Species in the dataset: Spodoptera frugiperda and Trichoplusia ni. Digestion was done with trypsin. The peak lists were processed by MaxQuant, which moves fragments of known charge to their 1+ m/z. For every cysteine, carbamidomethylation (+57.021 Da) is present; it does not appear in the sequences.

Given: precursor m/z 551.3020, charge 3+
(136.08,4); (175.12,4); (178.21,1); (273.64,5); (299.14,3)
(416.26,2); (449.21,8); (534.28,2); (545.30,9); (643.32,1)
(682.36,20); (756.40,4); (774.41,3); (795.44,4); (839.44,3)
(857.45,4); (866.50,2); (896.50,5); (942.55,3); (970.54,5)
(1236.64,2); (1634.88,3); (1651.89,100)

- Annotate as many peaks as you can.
    175.12 y1
  416.26 y3
  545.30 y4
  682.36 y5
  795.44 y6
  896.50 y7
  449.21 b3
  273.64 b4^2+
  643.32 b5
  756.40 b6
  857.45 b7
  970.54 b8
  1236.64 b10
  839.44 b7-H2O
  942.55 a8
  1651.89 precursor
  136.08 Imm-Y

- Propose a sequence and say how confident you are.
  1. REYPPLTLHELQR (prob. 0.99)

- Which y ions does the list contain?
  y1, y3, y4, y5, y6 and y7.

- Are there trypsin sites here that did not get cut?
  Yes: after R1 (1 in all).

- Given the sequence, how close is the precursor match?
  The error is 0.0 ppm, given a calculated m/z of 551.3020.